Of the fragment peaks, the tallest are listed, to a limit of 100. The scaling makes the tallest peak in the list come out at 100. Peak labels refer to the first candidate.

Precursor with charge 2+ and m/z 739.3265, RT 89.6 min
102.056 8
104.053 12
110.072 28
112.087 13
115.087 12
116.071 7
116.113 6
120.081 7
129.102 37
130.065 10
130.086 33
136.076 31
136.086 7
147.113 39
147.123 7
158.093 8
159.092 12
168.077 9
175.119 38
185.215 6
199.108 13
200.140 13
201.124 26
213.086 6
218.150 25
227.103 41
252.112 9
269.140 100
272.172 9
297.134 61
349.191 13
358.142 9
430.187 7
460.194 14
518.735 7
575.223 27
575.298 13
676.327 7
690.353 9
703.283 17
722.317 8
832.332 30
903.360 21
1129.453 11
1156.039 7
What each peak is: 147.113 (y1 +K) | 218.150 (y2 +A) | 349.191 (y3 +M) | 1129.453 (b9) | 129.102 (y1-H2O) | 130.086 (y1-NH3) | 200.140 (y2-H2O) | 201.124 (y2-NH3) | 297.134 (b2-H2O) | 460.194 (b3-H2O) | 575.223 (b4-H2O) | 703.283 (b5-H2O) | 832.332 (b6-H2O) | 903.360 (b7-H2O) | 102.056 (E immonium) | 104.053 (M immonium) | 136.076 (Y immonium) | 159.092 (W immonium)
Best match: QWYDQEAPE[-18.0106]MAK
Probability correct: 0.35
Other possibilities: QWYDQE[-18.0106]APEMAK, probability 0.25; QWYD[-18.0106]QEAPEMAK, probability 0.25
Neutral mass: 1476.638 Da

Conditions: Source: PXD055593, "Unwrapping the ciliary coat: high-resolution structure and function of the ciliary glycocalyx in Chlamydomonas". Species of origin: Chlamydomonas reinhardtii. Enzymatic digestion was performed using trypsin. The mass spectrometer used was Q Exactive HF, with HCD as the fragmentation method.